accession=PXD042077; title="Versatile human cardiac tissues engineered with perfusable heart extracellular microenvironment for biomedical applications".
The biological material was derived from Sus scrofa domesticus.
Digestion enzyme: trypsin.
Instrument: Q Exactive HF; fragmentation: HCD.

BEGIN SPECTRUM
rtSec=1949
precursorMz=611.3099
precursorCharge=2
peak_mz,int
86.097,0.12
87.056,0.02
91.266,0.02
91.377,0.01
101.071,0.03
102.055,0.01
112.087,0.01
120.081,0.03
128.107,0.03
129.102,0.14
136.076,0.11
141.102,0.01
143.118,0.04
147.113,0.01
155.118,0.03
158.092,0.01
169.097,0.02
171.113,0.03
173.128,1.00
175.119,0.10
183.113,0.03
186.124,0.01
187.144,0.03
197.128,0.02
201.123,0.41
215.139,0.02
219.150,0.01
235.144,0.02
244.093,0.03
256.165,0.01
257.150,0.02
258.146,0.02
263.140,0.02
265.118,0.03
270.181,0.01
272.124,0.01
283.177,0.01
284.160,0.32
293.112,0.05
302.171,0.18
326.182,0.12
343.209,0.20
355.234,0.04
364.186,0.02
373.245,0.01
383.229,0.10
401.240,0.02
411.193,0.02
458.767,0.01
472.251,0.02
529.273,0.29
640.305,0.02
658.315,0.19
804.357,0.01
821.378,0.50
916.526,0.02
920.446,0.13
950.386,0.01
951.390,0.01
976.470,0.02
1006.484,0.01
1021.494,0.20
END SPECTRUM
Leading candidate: SITVYEGEPAR (99%)
PTMs: none
Molecular formula: C53H84N14O19
Monoisotopic mass: 1220.6037 Da
Precursor error: +1.3 ppm
Matched intensity: 87%
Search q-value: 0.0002
Neutral mass: 1220.605 Da
Order not shown by the fragments: S1-I2
Peak annotations:
86.097,imm(L/I)
102.055,imm(E)
112.087,imm(R-NH3)
136.076,imm(Y)
141.102,int. PA-CO
158.092,y1-NH3
169.097,int. PA
173.128,a2
175.119,y1
183.113,b2-H2O
187.144,int. IT-CO
197.128,int. IT-H2O
201.123,b2
215.139,int. IT
235.144,int. VY-CO
263.140,int. VY
265.118,int. YE-CO
284.160,b3-H2O
293.112,int. YE
302.171,b3
326.182,y3-NH3
343.209,y3
364.186,int. TVY
373.245,a4
383.229,b4-H2O
401.240,b4
411.193,y7^2
472.251,y4
529.273,y5
640.305,y6-H2O
658.315,y6
804.357,y7-NH3
821.378,y7
920.446,y8
976.470,b9
1021.494,y9